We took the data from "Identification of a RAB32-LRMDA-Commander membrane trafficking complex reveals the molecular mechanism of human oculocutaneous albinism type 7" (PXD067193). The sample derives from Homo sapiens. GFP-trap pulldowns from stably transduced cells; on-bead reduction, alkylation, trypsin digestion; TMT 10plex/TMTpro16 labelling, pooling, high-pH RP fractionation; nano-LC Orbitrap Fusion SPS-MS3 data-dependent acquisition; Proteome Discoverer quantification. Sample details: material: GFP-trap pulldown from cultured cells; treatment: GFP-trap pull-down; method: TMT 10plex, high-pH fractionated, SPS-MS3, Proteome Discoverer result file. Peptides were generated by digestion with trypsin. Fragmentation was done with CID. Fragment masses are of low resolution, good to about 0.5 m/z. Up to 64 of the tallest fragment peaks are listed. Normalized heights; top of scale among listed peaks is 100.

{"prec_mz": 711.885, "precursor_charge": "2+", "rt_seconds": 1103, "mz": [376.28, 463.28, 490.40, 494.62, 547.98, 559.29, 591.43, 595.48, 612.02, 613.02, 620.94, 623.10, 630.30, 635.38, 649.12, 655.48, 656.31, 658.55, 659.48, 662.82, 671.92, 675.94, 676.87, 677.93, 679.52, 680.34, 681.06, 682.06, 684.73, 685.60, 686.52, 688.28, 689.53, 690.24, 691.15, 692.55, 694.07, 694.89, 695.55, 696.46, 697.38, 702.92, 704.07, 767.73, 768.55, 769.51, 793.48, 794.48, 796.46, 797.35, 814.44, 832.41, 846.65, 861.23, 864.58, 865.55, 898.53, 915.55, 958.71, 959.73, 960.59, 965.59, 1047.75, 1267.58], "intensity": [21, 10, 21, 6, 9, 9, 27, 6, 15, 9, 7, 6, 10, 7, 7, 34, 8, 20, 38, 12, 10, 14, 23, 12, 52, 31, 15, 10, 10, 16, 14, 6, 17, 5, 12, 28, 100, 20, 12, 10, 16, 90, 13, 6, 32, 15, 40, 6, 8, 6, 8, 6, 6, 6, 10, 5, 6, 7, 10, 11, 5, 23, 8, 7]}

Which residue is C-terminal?
Lysine, written K.

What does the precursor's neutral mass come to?
The neutral mass is 1421.755 Da, from (m/z − 1.00728) × 2.

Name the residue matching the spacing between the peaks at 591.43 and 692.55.
A residue mass of 101.05, that of threonine (T), matches the observed gap of 101.12.

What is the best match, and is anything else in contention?
TVEQTATTTNK[TMT6plex]
Posterior probability: 99%

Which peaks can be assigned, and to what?
376.28 y1; 490.40 y2; 559.29 b5; 591.43 y3; 612.02 y9(2+); 630.30 b6; 692.55 y4; 702.92 precursor-H2O(2+); 793.48 y5; 794.48 y5 iso1; 814.44 b8-H2O; 832.41 b8; 846.65 y6-H2O; 864.58 y6; 865.55 y6 iso1; 915.55 b9-H2O; 965.59 y7

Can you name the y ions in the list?
y1, y2, y3, y4, y5, y6, y7 and y9.